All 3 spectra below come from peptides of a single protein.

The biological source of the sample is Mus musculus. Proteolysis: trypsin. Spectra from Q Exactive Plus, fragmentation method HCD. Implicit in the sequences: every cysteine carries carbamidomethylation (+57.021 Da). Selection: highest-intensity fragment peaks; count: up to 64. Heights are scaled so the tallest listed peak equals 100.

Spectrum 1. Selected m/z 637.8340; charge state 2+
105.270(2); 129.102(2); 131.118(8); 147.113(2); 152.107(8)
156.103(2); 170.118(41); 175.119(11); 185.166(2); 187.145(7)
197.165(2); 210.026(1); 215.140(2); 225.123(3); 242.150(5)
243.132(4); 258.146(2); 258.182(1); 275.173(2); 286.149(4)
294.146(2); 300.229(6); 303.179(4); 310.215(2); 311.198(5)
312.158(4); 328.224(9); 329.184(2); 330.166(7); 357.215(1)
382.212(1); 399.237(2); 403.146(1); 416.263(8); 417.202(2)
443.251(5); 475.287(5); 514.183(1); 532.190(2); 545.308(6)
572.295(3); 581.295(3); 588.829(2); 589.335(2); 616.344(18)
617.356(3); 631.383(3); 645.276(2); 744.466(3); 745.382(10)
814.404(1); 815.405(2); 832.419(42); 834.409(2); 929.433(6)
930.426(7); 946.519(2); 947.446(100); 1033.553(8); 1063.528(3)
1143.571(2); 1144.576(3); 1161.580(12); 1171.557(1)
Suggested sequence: LK(+86.04)DSEAELQR, strong
Peak assignments: y1 (175.119); y2 (303.179); y3 (416.263); y4 (545.308); y5 (616.344); y6 (745.382); y7 (832.419); y8 (947.446); y9 (1161.580); y9^2 (581.295); b2 (328.224); b3 (443.251); b5^2 (330.166); y2-NH3 (286.149); y3-NH3 (399.237); y7-H2O (814.404); y8-H2O (929.433); y8-NH3 (930.426); y9-H2O (1143.571); b2-H2O (310.215); b2-NH3 (311.198); a2 (300.229); internal LQ (242.150); internal DSEA (403.146); internal K(+86.04)DS (417.202); y9-H2O 13C (1144.576)

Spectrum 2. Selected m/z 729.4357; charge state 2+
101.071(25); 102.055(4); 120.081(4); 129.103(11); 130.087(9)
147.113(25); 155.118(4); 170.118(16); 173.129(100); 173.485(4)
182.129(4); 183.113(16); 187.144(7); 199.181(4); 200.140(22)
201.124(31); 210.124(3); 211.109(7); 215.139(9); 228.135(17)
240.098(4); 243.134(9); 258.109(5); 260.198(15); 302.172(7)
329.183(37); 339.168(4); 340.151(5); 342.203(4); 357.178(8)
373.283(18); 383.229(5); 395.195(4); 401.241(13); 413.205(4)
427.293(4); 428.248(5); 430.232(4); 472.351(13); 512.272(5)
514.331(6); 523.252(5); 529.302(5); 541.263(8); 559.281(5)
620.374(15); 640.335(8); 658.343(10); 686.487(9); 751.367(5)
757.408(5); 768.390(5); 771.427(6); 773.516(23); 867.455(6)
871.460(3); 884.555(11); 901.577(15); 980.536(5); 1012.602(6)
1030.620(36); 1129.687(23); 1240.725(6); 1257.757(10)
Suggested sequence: TVQVEQSK(+86.04)VLIK, strong
Peak assignments: y1 (147.113); y2 (260.198); y3 (373.283); y4 (472.351); y5 (686.487); y6 (773.516); y7 (901.577); y8 (1030.620); y9 (1129.687); y10 (1257.757); b2 (201.124); b3 (329.183); b4 (428.248); y1-H2O (129.103); y1-NH3 (130.087); y7-NH3 (884.555); y8-H2O (1012.602); y10-NH3 (1240.725); y10-H2O^2 (620.374); b2-H2O (183.113); a2 (173.129); internal VQ-CO (200.140); internal VQ (228.135); internal EQ-H2O (240.098); internal EQ (258.109); internal SK(+86.04) (302.172); internal QVE-H2O (339.168); internal QVE (357.178); internal SK(+86.04)V-H2O (383.229); internal SK(+86.04)V (401.241); internal K(+86.04)VL (427.293); internal QSK(+86.04) (430.232); internal QSK(+86.04)V (529.302); immonium Q (101.071); immonium E (102.055)

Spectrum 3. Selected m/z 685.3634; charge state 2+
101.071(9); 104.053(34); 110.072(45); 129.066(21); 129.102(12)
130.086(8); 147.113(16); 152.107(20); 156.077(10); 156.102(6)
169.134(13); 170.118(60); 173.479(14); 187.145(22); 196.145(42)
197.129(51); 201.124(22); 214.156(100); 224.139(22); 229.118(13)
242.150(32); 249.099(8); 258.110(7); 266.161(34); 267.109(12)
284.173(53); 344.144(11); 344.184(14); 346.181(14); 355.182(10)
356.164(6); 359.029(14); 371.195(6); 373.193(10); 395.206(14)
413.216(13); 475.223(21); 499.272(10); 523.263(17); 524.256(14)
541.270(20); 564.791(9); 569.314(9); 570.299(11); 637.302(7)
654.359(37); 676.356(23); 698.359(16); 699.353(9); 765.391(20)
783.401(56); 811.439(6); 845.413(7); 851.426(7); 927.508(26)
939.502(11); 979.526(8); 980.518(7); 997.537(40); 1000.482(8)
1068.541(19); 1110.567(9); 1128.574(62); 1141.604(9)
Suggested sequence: QIMK(+86.04)EIQEHK, strong
Peak assignments: y1 (147.113); y2 (284.173); y3 (413.216); y4 (541.270); y5 (654.359); y6 (783.401); y7 (997.537); y7^2 (499.272); y8 (1128.574); y8^2 (564.791); b2 (242.150); b3 (373.193); y1-H2O (129.102); y1-NH3 (130.086); y2-H2O (266.161); y3-H2O (395.206); y4-H2O (523.263); y6-H2O (765.391); y7-H2O (979.526); y8-H2O (1110.567); b2-H2O (224.139); b3-H2O (355.182); b3-NH3 (356.164); b4-H2O (569.314); b4-NH3 (570.299); b5-H2O (698.359); b6-H2O (811.439); b7-H2O (939.502); b8-H2O (1068.541); a1 (101.071); a2 (214.156); prec-H2O^2 (676.356); internal EH-H2O (249.099); internal QE (258.110); internal EH (267.109); internal K(+86.04)E (344.184); internal MK(+86.04) (346.181); internal EIQ (371.195); internal MK(+86.04)E (475.223); immonium M (104.053); immonium H (110.072)

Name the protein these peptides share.
Septin-7 (Septin7, O55131).

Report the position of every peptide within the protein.
TVQVEQSKVLIK (89-100), QIMKEIQEHK (209-218), LKDSEAELQR (371-380).

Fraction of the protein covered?
covered=32; length=436 residues; coverage=7%